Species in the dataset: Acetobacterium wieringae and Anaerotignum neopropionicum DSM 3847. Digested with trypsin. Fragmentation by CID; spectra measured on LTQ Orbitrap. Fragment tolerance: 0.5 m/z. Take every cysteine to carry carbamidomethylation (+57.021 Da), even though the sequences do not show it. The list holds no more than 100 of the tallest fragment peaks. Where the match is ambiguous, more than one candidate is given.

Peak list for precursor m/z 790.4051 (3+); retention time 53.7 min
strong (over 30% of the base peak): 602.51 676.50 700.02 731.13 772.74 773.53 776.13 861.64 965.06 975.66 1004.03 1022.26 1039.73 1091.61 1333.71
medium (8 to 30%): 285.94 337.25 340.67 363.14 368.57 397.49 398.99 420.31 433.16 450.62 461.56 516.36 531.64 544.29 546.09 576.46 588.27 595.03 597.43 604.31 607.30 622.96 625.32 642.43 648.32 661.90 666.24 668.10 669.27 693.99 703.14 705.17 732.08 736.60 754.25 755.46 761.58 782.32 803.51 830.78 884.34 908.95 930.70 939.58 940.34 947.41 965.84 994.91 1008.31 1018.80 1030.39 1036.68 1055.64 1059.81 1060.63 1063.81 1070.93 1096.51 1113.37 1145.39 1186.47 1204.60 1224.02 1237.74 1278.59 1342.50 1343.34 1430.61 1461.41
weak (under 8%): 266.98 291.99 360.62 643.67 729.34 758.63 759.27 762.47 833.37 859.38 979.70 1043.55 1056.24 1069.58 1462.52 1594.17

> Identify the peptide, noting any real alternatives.
YQSLEATQAVLEAGIFDLGESK
Conf.: 0.99

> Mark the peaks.
291.99 b_2; 363.14 y_3; 420.31 y_4; 516.36 y_5-NH3; 602.51 b_11++; 604.31 b_5-NH3; 648.32 y_6; 693.99 b_13-H2O++; 703.14 b_13++; 731.13 b_14++; 861.64 b_16++; 939.58 y_18++; 947.41 y_9-H2O; 975.66 b_18++; 1004.03 b_19++; 1036.68 y_10; 1039.73 y_20++; 1091.61 b_10; 1204.60 b_11; 1278.59 y_12; 1333.71 b_12

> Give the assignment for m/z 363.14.
What appears at m/z 363.14 is y_3, namely the last 3 residues (ESK), charge 1+.

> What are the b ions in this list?
b2, b10, b11, b12, b13, b14, b16, b18 and b19.